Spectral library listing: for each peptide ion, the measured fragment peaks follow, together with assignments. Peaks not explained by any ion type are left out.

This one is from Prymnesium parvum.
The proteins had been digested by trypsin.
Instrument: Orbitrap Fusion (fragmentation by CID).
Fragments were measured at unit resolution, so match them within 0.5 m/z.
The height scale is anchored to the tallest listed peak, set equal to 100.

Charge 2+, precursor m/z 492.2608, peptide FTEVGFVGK
204.13(19.0) y2,
221.19(40.6) a2,
231.19(9.2) b2-H2O,
249.19(52.7) b2,
303.26(9.4) y3,
360.18(16.9) b3-H2O,
361.26(4.2) b3-H2O M+1,
378.13(15.7) b3,
379.23(4.1) b3 M+1,
418.70(3.3) y8²⁺,
450.26(10.5) y4,
477.27(23.4) b4,
478.21(4.9) b4 M+1,
483.29(63.9) prec-H2O²⁺,
507.36(39.9) y5,
508.29(9.2) y5 M+1,
534.19(5.6) b5,
606.38(29.6) y6,
607.34(10.8) y6 M+1,
653.34(6.2) a6,
735.44(100.0) y7,
736.42(45.9) y7 M+1,
762.34(4.1) b7-H2O,
780.38(10.4) b7,
836.43(9.9) y8
Probability: 0.99

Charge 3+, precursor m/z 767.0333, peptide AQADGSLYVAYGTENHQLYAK
386.20(2.5) b4,
442.27(10.7) y11³⁺,
697.81(2.9) y12²⁺,
828.91(5.2) y14²⁺,
885.61(4.8) y15²⁺,
928.89(2.8) y16²⁺,
957.45(9.5) y17²⁺,
1015.05(24.3) y18²⁺,
1050.59(100.0) y19²⁺
Probability: 0.99

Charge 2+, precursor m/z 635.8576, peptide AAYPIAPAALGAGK
306.15(16.7) b3,
332.16(6.7) y4,
403.20(4.8) b4,
483.31(100.0) y11²⁺,
488.38(3.2) a5,
564.80(51.3) y12²⁺,
587.28(30.0) b6 or y7,
600.38(3.4) y13²⁺,
626.84(17.2) prec-H2O²⁺,
684.42(27.9) y8 or b7,
755.51(15.5) y9 or b8,
965.61(89.1) y11,
1124.43(12.3) b13
Probability: 0.99

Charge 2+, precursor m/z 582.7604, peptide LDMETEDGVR
175.02(24.3) y1,
201.14(20.2) a2,
229.05(72.4) b2,
331.13(39.6) y3,
342.19(23.9) b3-H2O,
446.15(35.3) y4,
489.21(51.6) b4,
676.34(100.0) y6,
805.41(48.4) y7,
936.36(30.1) y8
Probability: 0.99